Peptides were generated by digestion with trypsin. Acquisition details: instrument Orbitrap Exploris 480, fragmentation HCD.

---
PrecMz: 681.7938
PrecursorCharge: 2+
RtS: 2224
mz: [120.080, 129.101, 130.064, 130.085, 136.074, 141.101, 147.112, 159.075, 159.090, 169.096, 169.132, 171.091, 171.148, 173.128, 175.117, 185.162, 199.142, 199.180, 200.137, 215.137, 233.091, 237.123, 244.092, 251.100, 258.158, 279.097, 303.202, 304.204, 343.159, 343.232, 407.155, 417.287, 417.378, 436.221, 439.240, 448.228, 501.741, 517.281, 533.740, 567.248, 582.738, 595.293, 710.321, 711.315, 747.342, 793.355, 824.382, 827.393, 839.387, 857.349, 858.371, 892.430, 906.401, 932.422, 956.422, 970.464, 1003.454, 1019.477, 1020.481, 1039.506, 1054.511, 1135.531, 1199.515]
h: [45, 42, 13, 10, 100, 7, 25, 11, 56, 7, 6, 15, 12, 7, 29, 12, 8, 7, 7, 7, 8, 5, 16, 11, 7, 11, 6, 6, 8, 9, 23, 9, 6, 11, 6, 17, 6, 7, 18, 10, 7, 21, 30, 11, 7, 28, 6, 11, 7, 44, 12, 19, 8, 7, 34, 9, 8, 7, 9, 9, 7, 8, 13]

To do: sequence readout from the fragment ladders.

The neutral mass calculated from the precursor m/z 681.7938 and charge 2+ is 1361.573 Da.

The y ladder begins at 19.018 (water plus a proton) and is read from the C-terminus:
y1 175.117: +156.099 = R
y3 448.228: +273.111 = a mass that would fit C(+57.02) + L/I, or S + W
y4 595.293: +147.065 = F
y5 710.321: +115.028 = D
y6 857.349: +147.028 = M(+15.99)
y7 956.422: +99.073 = V
y9 1199.515: +243.093 = a mass that would fit D + Q, or E + N, or G + W
End of the y ladder to MH+: 163.07 = Y

b series (read from the N-terminus; start 1.007, a proton):
b2 279.097: +278.090 = a mass that would fit D + Y, or F + M, or M + M(+15.99)
b3 407.155: +128.058 = Q

The complement of y 1199.515 lies 115.02 from b 279.097: D

From these steps alone: YDQVM[Oxidation]DF[273.111 Da]R.

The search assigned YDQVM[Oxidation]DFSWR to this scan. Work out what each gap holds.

273.111: SW, 273.111 by calculation
Whole peptide: calculated 1361.571 Da, measured 1361.573.

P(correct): 99%
Fragment annotation: {"120.08": "immonium F", "136.07": "immonium Y", "159.09": "immonium W", "175.12": "y1", "244.09": "internal-DQ", "251.10": "a2", "279.10": "b2", "343.16": "internal-DQV", "407.16": "b3", "448.23": "y3", "533.74": "y8-H2O++", "595.29": "y4", "710.32": "y5", "793.36": "y6-CH4SO", "857.35": "y6", "892.43": "y7-CH4SO", "956.42": "y7", "1020.48": "y8-CH4SO", "1199.52": "y9"}